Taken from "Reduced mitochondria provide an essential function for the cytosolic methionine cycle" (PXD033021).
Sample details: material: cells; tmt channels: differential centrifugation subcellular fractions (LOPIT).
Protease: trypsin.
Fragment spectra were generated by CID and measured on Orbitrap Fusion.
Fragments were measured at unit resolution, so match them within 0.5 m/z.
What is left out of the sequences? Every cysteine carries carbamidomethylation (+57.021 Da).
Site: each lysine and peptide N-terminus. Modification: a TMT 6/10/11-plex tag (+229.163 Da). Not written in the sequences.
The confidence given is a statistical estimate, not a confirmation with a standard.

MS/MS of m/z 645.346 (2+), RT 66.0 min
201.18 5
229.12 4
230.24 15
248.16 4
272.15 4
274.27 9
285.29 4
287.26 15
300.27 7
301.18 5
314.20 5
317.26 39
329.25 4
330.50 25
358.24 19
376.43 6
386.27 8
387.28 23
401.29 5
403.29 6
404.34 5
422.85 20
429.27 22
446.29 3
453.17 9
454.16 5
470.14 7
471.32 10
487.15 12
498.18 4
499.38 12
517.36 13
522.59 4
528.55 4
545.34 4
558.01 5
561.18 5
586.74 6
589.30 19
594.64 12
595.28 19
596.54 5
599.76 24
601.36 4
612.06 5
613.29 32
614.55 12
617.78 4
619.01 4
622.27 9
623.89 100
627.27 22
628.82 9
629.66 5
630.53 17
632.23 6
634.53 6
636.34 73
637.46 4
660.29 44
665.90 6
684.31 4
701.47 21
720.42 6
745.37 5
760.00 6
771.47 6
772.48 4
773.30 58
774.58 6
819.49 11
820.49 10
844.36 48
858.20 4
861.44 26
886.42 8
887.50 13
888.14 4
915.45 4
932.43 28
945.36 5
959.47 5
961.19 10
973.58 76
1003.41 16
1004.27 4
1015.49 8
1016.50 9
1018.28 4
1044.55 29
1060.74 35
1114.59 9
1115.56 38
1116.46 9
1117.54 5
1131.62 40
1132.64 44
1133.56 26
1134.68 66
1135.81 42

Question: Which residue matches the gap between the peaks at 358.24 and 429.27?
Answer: The gap amounts to 71.03; the matching residue is alanine (A) at residue mass 71.04.

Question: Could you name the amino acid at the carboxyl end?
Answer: Residue: arginine (R).

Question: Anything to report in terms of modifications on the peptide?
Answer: The answer is no.

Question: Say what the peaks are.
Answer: 229.12 y2-NH3; 287.26 b1; 317.26 y3; 358.24 b2; 401.29 a3; 429.27 b3; 446.29 y4; 517.36 y5; 589.30 b4; 613.29 y6-NH3; 636.34 prec-H2O^2; 660.29 b5; 701.47 y7; 773.30 b6; 844.36 b7; 861.44 y8; 915.45 y9-NH3; 932.43 y9; 973.58 b8; 1003.41 y10; 1004.27 y10 M+1; 1016.50 a9; 1044.55 b9; 1115.56 b10; 1116.46 b10 M+1

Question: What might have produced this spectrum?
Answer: {"GAACALAEAAR": "very strong"}

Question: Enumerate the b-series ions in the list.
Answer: b1, b2, b3, b4, b5, b6, b7, b8, b9 and b10.

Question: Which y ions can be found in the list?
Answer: y3, y4, y5, y7, y8, y9 and y10.

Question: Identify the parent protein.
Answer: Uncharacterized protein (PAPYR_1559, A0ABQ8URX2), residues 27 to 37.

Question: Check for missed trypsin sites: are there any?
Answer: No, none.